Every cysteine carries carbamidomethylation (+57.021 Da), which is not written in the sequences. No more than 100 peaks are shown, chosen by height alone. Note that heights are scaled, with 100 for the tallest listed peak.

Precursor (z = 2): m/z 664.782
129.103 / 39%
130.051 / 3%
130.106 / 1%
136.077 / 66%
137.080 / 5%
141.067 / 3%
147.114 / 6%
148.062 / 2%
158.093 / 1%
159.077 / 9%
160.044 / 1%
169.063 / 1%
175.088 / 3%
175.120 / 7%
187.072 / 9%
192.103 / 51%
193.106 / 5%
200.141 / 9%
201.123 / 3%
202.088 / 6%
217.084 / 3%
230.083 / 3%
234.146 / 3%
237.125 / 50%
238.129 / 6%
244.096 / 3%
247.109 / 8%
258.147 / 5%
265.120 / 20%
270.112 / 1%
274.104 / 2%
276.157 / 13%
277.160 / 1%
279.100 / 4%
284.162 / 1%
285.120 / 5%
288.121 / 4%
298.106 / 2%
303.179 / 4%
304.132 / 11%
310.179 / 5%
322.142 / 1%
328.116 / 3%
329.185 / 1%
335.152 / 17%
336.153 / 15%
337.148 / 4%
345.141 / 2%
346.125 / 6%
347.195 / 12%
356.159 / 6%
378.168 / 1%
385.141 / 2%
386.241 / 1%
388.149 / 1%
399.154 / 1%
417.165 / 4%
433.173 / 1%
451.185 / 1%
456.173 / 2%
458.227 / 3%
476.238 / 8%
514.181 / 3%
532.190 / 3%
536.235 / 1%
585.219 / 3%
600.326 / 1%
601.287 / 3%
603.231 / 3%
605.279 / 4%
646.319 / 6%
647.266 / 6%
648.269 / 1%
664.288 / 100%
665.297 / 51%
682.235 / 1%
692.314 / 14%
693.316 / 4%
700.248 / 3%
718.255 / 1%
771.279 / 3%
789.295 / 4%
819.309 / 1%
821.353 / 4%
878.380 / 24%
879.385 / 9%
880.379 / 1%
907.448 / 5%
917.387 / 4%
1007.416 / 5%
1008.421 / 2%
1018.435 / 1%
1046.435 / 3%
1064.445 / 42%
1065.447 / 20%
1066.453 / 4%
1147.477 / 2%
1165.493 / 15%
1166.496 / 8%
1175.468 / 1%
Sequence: YTGEGESEEAKE (0.99)
Formula: C54H81N13O26 | Monoisotopic mass: 1327.5416 Da | Share of listed intensity explained: 52% | Cleavages seen: 11 of 11 | Termini: one end was not made by the enzyme | Residues whose order the peaks leave open: none
Peak assignments: 130.051 is y1-H2O+; 136.077 is immonium Y; 137.080 is immonium Y isotope; 141.067 is int TG-H2O; 148.062 is y1+; 159.077 is int TG; 169.063 is int GE-H2O; 187.072 is int GE; 200.141 is int AK; 217.084 is int ES; 237.125 is a2+; 238.129 is a2+ isotope; 244.096 is int GEG; 247.109 is b2-H2O+; 258.147 is y2-H2O+; 265.120 is b2+; 270.112 is int TGE-H2O; 274.104 is int GES; 276.157 is y2+; 277.160 is y2+ isotope; 288.121 is int TGE; 304.132 is b3-H2O+; 322.142 is b3+; 328.116 is int ESE-H2O; 329.185 is y3-H2O+; 345.141 is int TGEG; 346.125 is int ESE; 347.195 is y3+; 417.165 is int SEEA; 433.173 is b4-H2O+; 451.185 is b4+; 458.227 is y4-H2O+; 476.238 is y4+; 605.279 is y5+; 692.314 is y6+; 693.316 is y6+ isotope; 821.353 is y7+; 878.380 is y8+; 879.385 is y8+ isotope; 1007.416 is y9+; 1008.421 is y9+ isotope; 1046.435 is y10-H2O+; 1064.445 is y10+; 1065.447 is y10+ isotope; 1066.453 is y10+ 2nd isotope; 1147.477 is y11-H2O+; 1165.493 is y11+; 1166.496 is y11+ isotope

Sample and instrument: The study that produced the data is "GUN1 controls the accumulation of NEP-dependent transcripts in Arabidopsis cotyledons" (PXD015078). The sample was taken from Arabidopsis thaliana. The sample: strain: Col-0; genotype: wild type; material: seedlings (cotyledons); treatment: lincomycin; time: 6 days after sowing; extract: soluble protein fraction. Proteins were cut into peptides with trypsin. The instrument used was Q Exactive.